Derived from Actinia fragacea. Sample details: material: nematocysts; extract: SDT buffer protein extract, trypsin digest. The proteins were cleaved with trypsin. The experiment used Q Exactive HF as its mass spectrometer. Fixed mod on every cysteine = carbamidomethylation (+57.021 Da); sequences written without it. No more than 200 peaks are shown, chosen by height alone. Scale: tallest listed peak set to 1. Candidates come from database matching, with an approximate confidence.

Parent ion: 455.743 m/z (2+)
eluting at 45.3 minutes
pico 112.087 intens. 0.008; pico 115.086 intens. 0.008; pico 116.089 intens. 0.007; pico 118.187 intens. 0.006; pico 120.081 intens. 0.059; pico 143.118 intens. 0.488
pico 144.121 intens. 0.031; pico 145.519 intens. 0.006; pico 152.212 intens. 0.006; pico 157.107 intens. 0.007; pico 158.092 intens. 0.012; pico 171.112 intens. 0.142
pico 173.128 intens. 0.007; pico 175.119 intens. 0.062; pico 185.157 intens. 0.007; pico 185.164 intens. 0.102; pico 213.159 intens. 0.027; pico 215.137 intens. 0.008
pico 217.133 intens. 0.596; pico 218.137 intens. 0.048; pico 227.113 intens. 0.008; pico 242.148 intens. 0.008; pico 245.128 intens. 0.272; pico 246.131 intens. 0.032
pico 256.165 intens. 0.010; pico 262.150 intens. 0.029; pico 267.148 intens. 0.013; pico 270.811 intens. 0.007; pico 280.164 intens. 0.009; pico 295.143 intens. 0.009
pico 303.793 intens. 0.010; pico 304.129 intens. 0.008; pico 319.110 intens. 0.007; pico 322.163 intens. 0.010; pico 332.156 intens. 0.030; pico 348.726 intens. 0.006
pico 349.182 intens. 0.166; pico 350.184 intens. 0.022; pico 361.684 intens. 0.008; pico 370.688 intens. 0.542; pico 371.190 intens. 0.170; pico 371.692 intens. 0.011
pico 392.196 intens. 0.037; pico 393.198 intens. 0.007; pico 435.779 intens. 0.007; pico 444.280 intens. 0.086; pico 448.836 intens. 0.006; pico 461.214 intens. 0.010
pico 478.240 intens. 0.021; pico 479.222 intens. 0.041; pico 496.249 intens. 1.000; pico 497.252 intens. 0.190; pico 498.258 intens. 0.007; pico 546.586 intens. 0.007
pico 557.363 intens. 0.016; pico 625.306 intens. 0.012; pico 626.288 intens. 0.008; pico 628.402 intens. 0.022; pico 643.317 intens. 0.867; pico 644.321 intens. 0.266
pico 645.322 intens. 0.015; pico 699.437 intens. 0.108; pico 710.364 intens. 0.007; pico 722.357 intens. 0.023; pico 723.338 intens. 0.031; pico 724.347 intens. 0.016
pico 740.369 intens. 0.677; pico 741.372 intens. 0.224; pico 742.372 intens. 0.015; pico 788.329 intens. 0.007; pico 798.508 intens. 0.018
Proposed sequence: AVPFFSSR
Conf.: 0.99
Runners-up: none close
PTMs: none
Calculated monoisotopic mass: 909.4709 Da
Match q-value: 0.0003
Order taken from the database: A1-V2
Annotation: immonium R-NH3 at 112.087, immonium F at 120.081, a(2) at 143.118, a(2) iso1 at 144.121, y(1)-H2O at 157.107, y(1)-NH3 at 158.092, b(2) at 171.112, y(1) at 175.119, internal-PF-CO at 217.133, internal-PF-CO iso1 at 218.137, internal-PF at 245.128, internal-PF iso1 at 246.131, y(2) at 262.150, internal-FF-CO at 267.148, internal-FF at 295.143, y(5)²⁺ at 322.163, y(3)-NH3 at 332.156, y(3) at 349.182, y(3) iso1 at 350.184, y(6)-H2O²⁺ at 361.684, y(6)²⁺ at 370.688, y(6)²⁺ iso1 at 371.190, y(6)²⁺ iso2 at 371.692, internal-PFF at 392.196, internal-PFF iso1 at 393.198, y(4)-H2O at 478.240, y(4)-NH3 at 479.222, y(4) at 496.249, y(4) iso1 at 497.252, y(4) iso2 at 498.258, y(5)-H2O at 625.306, y(5)-NH3 at 626.288, y(5) at 643.317, y(5) iso1 at 644.321, y(5) iso2 at 645.322, y(6)-H2O at 722.357, y(6)-NH3 at 723.338, y(6)-NH3 iso1 at 724.347, y(6) at 740.369, y(6) iso1 at 741.372, y(6) iso2 at 742.372